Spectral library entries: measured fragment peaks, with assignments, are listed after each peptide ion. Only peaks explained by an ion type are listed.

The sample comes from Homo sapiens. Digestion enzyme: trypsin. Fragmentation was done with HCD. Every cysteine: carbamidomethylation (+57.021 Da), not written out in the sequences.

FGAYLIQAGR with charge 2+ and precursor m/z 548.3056
120.082 [453] immonium F
136.077 [218] immonium Y
175.120 [61] y1
177.103 [118] a2
205.099 [620] b2
207.115 [79] AY-CO internal
232.142 [82] y2
235.110 [76] AY internal
276.137 [411] b3
292.132 [110] GAY internal
303.180 [170] y3
348.196 [36] AYL internal
405.218 [77] GAYL internal
411.205 [177] a4
413.230 [41] y4-H2O
414.214 [69] y4-NH3
431.239 [400] y4
439.200 [75] b4
524.291 [103] a5
539.791 [29] precursor-NH3^2+
544.324 [999] y5
552.284 [73] b5
640.378 [47] y6-NH3
657.410 [791] y6
820.473 [535] y7
891.510 [214] y8
948.534 [314] y9
Confidence: 99%